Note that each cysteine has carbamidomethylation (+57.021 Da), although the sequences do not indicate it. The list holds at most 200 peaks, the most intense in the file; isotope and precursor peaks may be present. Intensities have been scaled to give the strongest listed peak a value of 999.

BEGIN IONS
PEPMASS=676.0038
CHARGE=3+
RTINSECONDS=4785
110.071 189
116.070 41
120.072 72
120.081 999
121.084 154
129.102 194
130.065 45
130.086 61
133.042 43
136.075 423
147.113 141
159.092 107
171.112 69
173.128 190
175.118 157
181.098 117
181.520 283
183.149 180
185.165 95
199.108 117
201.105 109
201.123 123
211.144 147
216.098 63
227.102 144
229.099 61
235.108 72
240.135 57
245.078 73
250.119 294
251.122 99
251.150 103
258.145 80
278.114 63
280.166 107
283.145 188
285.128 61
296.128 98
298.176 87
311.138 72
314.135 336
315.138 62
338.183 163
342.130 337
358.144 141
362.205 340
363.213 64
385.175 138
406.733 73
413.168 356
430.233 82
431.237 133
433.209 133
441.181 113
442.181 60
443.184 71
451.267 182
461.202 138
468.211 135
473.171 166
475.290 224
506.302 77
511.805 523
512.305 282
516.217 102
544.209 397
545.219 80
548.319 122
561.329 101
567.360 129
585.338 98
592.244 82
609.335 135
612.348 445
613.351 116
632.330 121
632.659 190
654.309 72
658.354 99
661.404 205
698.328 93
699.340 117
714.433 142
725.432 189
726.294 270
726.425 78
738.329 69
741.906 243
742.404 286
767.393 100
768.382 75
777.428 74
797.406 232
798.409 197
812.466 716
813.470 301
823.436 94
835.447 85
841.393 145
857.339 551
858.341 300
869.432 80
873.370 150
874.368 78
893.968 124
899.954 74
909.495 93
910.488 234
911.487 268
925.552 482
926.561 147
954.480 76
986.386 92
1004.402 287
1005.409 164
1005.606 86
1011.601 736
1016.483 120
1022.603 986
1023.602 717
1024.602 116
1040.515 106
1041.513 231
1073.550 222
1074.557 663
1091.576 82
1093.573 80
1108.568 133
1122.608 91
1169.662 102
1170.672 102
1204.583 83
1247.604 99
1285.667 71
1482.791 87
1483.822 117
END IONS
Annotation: 147.113 = y1 +K | 362.205 = y3 +SQ | 475.290 = y4 +I | 612.348 = y5 +H | 725.432 = y6 +I | 812.466 = y7 +S | 406.733 = y7++ | 925.552 = y8 +L | 1022.603 = y9 +P | 511.805 = y9++ | 1169.662 = y10 +F | 585.338 = y10++ | 1482.791 = y13 +PTD | 741.906 = y13++ | 777.428 = y14++ +A | 229.099 = b2 +MP | 358.144 = b3 +E | 473.171 = b4 +D | 544.209 = b5 +A | 857.339 = b8 +PTD | 1004.402 = b9 +F | 129.102 = y1-H2O | 130.086 = y1-NH3 | 258.145 = y2-NH3 | 986.386 = b9-H2O | 201.105 = a2 | 516.217 = a5 | 280.166 = PLS-H2O internal | 296.128 = PTD-H2O internal | 298.176 = PLS internal | 314.135 = PTD internal | 338.183 = SIH internal | 342.130 = PED internal | 385.175 = DAPT internal | 413.168 = PEDA internal | 451.267 = LSIH internal | 461.202 = PTDF internal | 548.319 = PLSIH internal | 661.404 = PLSIHI internal | 110.071 = imm H | 120.081 = imm F | 121.084 = imm F iso1 | 315.138 = PTD internal iso1 | 512.305 = y9++ iso1 | 613.351 = y5 iso1 | 742.404 = y13++ iso1 | 813.470 = y7 iso1 | 858.341 = b8 iso1 | 926.561 = y8 iso1 | 1005.409 = b9 iso1 | 1023.602 = y9 iso1 | 1024.602 = y9 iso2 | 1170.672 = y10 iso1
Peptide matches:
* MPEDAPTDFPLSIHISQK (near certain)
Modifications: none; Molecular formula: C90H140N22O29S; Theoretical neutral mass: 2024.9877 Da; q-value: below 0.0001; Taxon: Toxoplasma gondii; Measured neutral mass: 2024.990 Da

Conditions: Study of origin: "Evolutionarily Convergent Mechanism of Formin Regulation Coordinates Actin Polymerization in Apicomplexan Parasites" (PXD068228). Sample origin: Toxoplasma gondii ME49. Sample details: strain: ME49; extract: in-gel tryptic digest. Proteins were subjected to digestion with trypsin. Spectrometer: Orbitrap Eclipse.